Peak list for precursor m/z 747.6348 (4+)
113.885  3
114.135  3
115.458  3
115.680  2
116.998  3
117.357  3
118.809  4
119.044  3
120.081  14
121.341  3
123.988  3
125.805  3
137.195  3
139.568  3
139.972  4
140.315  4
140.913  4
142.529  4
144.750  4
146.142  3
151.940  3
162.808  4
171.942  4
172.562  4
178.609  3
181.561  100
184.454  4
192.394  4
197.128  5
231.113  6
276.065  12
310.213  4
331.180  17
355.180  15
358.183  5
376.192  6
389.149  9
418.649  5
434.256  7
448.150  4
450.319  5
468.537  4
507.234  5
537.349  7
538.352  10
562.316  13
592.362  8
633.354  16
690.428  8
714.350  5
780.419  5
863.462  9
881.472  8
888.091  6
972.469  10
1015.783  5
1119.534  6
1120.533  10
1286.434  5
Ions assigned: 120.081 -> immonium F; 358.183 -> y(4)-H2O; 376.192 -> y(4); 389.149 -> int LC[+57.0215]D; 434.256 -> b(1); 507.234 -> y(5); 562.316 -> b(2); 633.354 -> b(3); 780.419 -> b(4); 863.462 -> b(5)-H2O; 881.472 -> b(5); 972.469 -> y(9); 1119.534 -> y(10)
Best match: [+304.2071]-EQAFTILC[+57.0215]DILM[+15.9949]IFSHQIMSGGR [90%]
Formula: C125[13C]7H212N32[15N]2O38S3
Calculated monoisotopic mass: 2986.5039 Da
Explained intensity: 25%
Cleavages seen: 9 of 22
Source protein: Cohesin subunit SA-2 (STAG2, Q8N3U4)
Precursor neutral mass: 2986.510 Da

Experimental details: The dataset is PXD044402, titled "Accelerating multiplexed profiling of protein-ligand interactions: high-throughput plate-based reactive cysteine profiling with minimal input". Sampled organism(s): Homo sapiens. Sample conditions: strain: HEK293T; material: cell lysate; extract: DBIA-labelled cysteine peptides, streptavidin enrichment. Enzymatic digestion was performed using trypsin. MS/MS on Orbitrap Eclipse, fragmentation by HCD.